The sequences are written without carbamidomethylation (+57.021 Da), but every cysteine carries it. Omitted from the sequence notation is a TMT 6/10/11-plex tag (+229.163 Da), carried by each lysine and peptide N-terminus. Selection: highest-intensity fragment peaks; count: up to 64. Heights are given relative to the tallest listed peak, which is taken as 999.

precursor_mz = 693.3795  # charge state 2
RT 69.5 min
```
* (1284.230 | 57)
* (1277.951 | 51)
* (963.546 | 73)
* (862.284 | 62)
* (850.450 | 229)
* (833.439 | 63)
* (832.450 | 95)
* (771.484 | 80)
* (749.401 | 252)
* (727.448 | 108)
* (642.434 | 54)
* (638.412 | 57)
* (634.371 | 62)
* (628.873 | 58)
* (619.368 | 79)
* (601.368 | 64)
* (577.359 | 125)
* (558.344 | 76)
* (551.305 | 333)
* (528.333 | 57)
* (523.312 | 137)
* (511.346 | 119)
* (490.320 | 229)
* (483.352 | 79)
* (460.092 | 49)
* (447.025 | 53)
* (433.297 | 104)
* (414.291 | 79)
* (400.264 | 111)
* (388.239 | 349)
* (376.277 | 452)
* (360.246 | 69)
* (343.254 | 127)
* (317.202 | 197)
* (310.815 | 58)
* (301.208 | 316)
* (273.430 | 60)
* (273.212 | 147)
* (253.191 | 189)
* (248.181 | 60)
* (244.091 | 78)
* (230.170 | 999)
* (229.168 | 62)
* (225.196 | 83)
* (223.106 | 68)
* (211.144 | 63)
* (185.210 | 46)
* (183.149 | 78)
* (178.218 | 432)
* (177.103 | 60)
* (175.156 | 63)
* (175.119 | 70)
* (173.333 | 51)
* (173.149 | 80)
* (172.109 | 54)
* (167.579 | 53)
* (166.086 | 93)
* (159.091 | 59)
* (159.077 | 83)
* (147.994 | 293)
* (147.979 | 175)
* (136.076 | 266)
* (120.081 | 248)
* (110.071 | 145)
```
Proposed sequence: ALYGDTLVTGF
Confidence: 99%
Molecular formula: C62[13C]4H101N12[15N]O19
Precursor error: +0.2 ppm
Matched intensity: 35%
Bond coverage: 9 of 10
From protein: Methylcrotonoyl-CoA carboxylase beta chain, mitochondrial (Mccc2, Q3ULD5)
Residues: 349-359
Organism: Mus musculus
Precursor neutral mass: 1384.744 Da
Peptide ends: one end was not made by the enzyme
Fragment annotation:
120.081  imm. F
136.076  imm. Y
166.086  y1
223.106  y2
230.170  cleaved tag
273.212  a1
301.208  b1
414.291  b2
577.359  b3
634.371  b4
749.401  b5
832.450  b6-H2O
850.450  b6
963.546  b7

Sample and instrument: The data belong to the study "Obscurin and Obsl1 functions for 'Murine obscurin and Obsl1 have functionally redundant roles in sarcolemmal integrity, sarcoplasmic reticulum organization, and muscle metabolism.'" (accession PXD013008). Species of origin: Mus musculus. The sample: run type: fraction series; material: soleus muscle. Enzymatic digestion was performed using trypsin. Acquisition details: instrument LTQ Orbitrap Elite, fragmentation HCD.